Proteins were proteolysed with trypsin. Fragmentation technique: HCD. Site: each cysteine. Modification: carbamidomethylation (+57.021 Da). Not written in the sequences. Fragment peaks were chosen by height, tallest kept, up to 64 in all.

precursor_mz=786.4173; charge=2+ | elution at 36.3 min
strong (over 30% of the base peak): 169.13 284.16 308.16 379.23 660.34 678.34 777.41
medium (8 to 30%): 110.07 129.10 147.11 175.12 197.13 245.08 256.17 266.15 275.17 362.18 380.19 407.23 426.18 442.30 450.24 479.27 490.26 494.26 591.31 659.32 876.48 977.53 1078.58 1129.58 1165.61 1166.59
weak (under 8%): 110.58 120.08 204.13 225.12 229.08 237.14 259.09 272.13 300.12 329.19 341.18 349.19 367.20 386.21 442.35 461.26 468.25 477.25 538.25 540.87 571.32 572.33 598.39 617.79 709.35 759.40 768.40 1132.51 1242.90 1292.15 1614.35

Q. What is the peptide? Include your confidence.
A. (pyro)-QVPVSTTVVSTSQAGK
Reliability: 0.99

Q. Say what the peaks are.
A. y1-H2O 129.10; y1 147.11; int(VP-CO) 169.13; int(VP) 197.13; y2 204.13; int(PVS-H2O) 266.15; y3 275.17; int(PVS) 284.16; b3 308.16; a4 379.23; y4-NH3 386.21; b4 407.23; y5 490.26; b5 494.26; y6 591.31; y7-H2O 660.34; y7 678.34; y8-H2O 759.40; y8 777.41; y9 876.48; y10 977.53; y11 1078.58; y12 1165.61

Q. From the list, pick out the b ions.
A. b3, b4 and b5.